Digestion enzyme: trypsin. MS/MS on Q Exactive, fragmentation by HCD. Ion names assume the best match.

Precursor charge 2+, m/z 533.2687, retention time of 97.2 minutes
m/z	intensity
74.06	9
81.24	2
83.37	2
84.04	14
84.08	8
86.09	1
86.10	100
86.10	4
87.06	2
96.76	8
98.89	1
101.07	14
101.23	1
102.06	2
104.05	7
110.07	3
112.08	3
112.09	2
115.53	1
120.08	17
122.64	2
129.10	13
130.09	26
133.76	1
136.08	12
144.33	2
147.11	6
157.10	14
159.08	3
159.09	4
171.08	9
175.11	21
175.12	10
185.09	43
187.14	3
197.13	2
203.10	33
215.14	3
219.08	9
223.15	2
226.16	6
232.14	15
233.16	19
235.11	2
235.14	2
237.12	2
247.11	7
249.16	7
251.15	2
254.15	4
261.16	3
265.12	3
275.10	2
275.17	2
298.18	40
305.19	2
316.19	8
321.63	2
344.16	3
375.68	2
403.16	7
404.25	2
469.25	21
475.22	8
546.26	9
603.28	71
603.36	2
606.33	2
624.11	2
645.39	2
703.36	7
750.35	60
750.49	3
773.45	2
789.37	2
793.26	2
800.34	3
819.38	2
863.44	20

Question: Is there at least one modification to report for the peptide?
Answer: No modification to report.

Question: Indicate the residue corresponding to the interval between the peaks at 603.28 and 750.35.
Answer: The spacing of 147.07 matches phenylalanine (F), whose residue mass is 147.07.

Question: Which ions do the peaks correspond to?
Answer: 86.10 is immonium L/I; 603.28 is y6; 750.35 is y7; 185.09 is b2-18; 298.18 is b3-18; 203.10 is b2; 175.11 is a2; 863.44 is y8; 233.16 is internal LF-28; 120.08 is immonium F; 232.14 is y2; 84.04 is immonium E-18; 175.12 is y1; 74.06 is a1; 546.26 is y5; 475.22 is y4; 316.19 is b3; 187.14 is internal TL-28; 215.14 is internal TL; 265.12 is y5-17(2+); 261.16 is internal LF; 344.16 is y3-17; 102.06 is immonium E; 197.13 is internal TL-18; 87.06 is immonium N; 375.68 is y7(2+); 112.09 is immonium R-17

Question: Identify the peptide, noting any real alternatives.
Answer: TTLFGANEGR (high, 99%)

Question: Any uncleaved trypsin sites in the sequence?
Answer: No site was missed.

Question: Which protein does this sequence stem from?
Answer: V-type proton ATPase subunit E (TRIADDRAFT_63784, B3RT30, Trichoplax adhaerens), residues 213 to 222.

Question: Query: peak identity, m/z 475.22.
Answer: At m/z 475.22 the ion is y4, which denotes the last 4 residues (NEGR), charge 1+.